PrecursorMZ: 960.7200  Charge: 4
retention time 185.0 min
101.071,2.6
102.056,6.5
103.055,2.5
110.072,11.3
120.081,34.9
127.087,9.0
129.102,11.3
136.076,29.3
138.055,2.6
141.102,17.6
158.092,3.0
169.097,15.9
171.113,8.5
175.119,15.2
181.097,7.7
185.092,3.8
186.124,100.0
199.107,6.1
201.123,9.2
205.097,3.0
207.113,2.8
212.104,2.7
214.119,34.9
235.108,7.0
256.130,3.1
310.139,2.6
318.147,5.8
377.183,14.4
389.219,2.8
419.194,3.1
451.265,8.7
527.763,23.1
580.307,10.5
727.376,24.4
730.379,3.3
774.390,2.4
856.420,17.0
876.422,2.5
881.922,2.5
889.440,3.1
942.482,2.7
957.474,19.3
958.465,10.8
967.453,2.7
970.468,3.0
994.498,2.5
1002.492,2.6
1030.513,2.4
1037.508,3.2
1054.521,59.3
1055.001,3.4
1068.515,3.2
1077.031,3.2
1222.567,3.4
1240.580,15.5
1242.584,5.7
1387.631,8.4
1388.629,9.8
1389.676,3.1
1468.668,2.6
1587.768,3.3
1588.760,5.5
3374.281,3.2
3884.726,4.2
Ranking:
1. NVYATTVGTPYKGGNLYHTDVSLFGEPTEFEYLR isolated at M+1 (prob. 0.85)
2. NVYATTVGTPYKGGN[Deamidated]LYHTDVSLFGEPTEFEYLR (prob. 0.05)
PTMs: none
Molecular formula: C176H256N42O55
Monoisotopic mass: 3837.8526 Da
Matched intensity: 76%
Bond coverage: 11 of 33
From protein: Golgin subfamily A member 4 (GOLGA4, Q13439)
Protein positions: 2146-2179
Species: Homo sapiens
Precursor neutral mass: 3838.851 Da (M+1 peak)
Stretches of unproven order: N1-V2, A4-V21, S22-F24, G25-E26, Y32-L33
Marked peaks (first sequence):
175.12	y1
451.27	y3
580.31	y4
727.38	y5
856.42	y6
957.47	y7
1054.52	y8
527.76	y8^2+
1240.58	y10
1587.77	y13
214.12	b2
377.18	b3
158.09	y1-17
1222.57	y10-18
889.44	b9-18
1068.52	b20-17^2+
186.12	a2
171.11	internal TP-28
181.10	internal TP-18
199.11	internal TP
201.12	internal TV
205.10	internal FG
207.11	internal YA-28
235.11	internal YA
256.13	internal GTP
389.22	internal PYK
419.19	internal GTPY
102.06	imm E
110.07	imm H
120.08	imm F
136.08	imm Y
1588.76	y13 M+1

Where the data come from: In terms of species, the sample is from Homo sapiens. The sample: strain: ZR-75-1; material: cultured breast cancer cells; health: breast carcinoma cell line; method: label-free LC-MS/MS, Q Exactive. Peptides were produced with trypsin as the protease. Tandem mass spectra were obtained by HCD.